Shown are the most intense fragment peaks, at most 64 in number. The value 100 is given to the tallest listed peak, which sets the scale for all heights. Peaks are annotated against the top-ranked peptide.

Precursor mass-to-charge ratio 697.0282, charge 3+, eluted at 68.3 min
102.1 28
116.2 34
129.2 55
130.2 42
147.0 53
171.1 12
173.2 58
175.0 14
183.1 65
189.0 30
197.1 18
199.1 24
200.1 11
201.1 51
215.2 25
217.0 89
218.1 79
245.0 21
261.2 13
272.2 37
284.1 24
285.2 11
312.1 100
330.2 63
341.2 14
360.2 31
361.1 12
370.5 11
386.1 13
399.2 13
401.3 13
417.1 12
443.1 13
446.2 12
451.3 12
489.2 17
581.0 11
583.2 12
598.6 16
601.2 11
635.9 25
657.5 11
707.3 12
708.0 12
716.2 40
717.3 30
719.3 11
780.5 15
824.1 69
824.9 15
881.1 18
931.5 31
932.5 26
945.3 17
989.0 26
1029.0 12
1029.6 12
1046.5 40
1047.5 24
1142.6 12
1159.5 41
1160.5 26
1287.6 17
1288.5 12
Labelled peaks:
147.0,y1 +K
218.1,y2 +A
446.2,y4 +EV
717.3,y6 +RD
931.5,y8 +TL
1046.5,y9 +D
1159.5,y10 +I
1287.6,y11 +Q
716.2,y12^2 +E(+14.02)
780.5,y13^2 +E
824.1,y14^2 +S
945.3,y16^2 +EL
989.0,y17^2 +S
201.1,b2 +IS
443.1,b4 +EL
1142.6,y10-17
312.1,b3-18
173.2,a2
330.2,b3 or b6^2
1047.5,y9 M+1
1160.5,y10 M+1
1288.5,y11 M+1
Potential peptides:
1. ISELSEE(+14.02)QIDTLRDEVAK [75%]
2. ISELSE(+14.02)EQIDTLRDEVAK [15%]
Too few site-determining ions to place the modification firmly.

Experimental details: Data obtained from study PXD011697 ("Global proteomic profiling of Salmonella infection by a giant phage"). In terms of species, the sample is from Salmonella phage SPN3US. Proteolysis: trypsin. The instrument used was Orbitrap Fusion Lumos. Fragment m/z values are accurate only to about 0.5.